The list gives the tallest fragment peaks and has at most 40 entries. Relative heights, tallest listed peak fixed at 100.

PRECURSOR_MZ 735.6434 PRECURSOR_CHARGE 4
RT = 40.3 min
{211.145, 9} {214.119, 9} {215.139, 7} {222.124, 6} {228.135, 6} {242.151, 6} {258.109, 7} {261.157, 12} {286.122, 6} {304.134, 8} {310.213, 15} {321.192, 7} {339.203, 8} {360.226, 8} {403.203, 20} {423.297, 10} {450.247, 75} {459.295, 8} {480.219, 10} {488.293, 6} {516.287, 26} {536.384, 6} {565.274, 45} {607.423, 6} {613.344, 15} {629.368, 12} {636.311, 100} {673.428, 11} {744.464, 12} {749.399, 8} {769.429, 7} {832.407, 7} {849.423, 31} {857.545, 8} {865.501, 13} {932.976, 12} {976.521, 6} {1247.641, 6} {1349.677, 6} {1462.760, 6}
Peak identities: y(6) 636.311 | y(4) 450.247 | y(5) 565.274 | y(8) 849.423 | b(4) 516.287 | b(3) 403.203 | b(17)^2+ 932.976 | b(5) 629.368 | internal NV 214.119 | b(3)-64 339.203 | y(14)^2+ 749.399 | b(2) 304.134 | internal TL 215.139 | internal QE 258.109 | y(12) 1247.641 | b(2)-18 286.122 | a(4) 488.293 | internal LQ 242.151 | internal IN 228.135
Match: [Formyl]-M[Oxidation]KVILQETLEGVGHLGDLINVADGFAR 35%
Observed mass: 2938.544 Da

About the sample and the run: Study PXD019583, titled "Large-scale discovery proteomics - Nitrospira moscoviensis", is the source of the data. Taxon: Nitrospira moscoviensis. Experimental condition: strain: M-1; genome: NZ_CP011801.1; material: cells; medium: NOB mineral salts medium with nitrite; setting: membrane bioreactor, steady state; extract: membrane protein fraction (DDM solubilised). Protein digestion was performed with trypsin. Instrument: Q Exactive.